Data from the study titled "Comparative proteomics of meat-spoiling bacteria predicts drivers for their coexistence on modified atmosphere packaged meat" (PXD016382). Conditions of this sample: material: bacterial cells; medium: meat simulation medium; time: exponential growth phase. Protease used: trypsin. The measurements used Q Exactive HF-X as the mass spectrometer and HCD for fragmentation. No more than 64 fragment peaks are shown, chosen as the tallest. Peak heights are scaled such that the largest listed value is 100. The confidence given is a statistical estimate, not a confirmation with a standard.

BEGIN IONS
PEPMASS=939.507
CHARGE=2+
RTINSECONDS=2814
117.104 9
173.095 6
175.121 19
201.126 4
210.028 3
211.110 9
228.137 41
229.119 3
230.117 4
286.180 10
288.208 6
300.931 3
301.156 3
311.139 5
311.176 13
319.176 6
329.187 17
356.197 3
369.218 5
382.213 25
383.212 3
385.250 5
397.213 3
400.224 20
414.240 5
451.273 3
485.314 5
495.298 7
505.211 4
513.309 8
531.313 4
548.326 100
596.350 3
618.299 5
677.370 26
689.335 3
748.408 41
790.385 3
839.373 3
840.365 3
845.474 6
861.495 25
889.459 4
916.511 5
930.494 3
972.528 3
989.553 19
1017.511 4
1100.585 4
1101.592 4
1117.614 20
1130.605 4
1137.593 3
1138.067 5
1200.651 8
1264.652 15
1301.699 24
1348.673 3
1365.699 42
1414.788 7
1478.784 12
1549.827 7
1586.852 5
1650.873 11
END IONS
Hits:
- VQTAITM[Oxidation]QQIAEPYIR - 99%
PTMs: oxidation on M7
Formula: C82H136N22O26S
Theoretical neutral mass: 1876.9717 Da
Intensity explained: 86%
Measured neutral mass: 1876.999 Da
Order not shown by the fragments: V1-Q2
Labelled peaks: 173.10 -> TA internal, 175.12 -> y1, 211.11 -> b2-NH3, 228.14 -> b2, 230.12 -> QT internal, 286.18 -> TAI internal, 288.21 -> y2, 301.16 -> QTA internal, 311.18 -> b3-H2O, 329.19 -> b3, 382.21 -> b4-H2O, 400.22 -> b4, 414.24 -> QTAI internal, 451.27 -> y3, 485.31 -> a5, 495.30 -> b5-H2O, 505.21 -> TM[Oxidation]QQ internal, 513.31 -> b5, 548.33 -> y4, 596.35 -> b6-H2O, 677.37 -> y5, 748.41 -> y6, 861.50 -> y7, 889.46 -> b8, 930.49 -> precursor-H2O^2, 972.53 -> y8-NH3, 989.55 -> y8, 1017.51 -> b9, 1100.59 -> y9-NH3, 1101.59 -> y9-NH3+i, 1117.61 -> y9, 1130.61 -> b10, 1200.65 -> y10-CH4SO, 1264.65 -> y10, 1301.70 -> y11-CH4SO, 1348.67 -> y11-NH3, 1365.70 -> y11, 1414.79 -> y12-CH4SO, 1478.78 -> y12, 1549.83 -> y13, 1650.87 -> y14